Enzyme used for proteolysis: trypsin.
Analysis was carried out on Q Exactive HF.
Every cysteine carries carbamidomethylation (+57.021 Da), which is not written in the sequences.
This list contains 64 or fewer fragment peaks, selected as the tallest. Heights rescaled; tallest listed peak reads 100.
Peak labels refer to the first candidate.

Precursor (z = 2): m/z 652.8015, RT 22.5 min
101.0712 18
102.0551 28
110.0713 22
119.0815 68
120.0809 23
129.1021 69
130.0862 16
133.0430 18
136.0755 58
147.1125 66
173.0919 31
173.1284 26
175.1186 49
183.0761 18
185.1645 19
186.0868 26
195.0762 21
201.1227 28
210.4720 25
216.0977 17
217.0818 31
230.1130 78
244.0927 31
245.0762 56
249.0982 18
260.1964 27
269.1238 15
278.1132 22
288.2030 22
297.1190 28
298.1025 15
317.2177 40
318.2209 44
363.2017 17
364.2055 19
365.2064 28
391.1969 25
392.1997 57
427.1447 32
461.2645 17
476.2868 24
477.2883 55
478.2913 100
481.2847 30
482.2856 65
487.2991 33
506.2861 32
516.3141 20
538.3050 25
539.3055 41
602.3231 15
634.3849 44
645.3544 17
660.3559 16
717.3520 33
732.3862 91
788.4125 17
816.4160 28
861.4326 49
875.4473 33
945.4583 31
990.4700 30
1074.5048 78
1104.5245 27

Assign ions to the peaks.
175.1186 -> y1 +R; 288.2030 -> y2 +L; 516.3141 -> y4 +EV; 645.3544 -> y5 +E; 732.3862 -> y6 +S; 861.4326 -> y7 +E; 990.4700 -> y8 +E; 1104.5245 -> y9 +N; 183.0761 -> b2-H2O; 297.1190 -> b3-H2O; 298.1025 -> b3-NH3; 427.1447 -> b4-NH3; 102.0551 -> a1; 173.0919 -> a2

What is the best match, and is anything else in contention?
{"EANEESEEVLR": "99%"}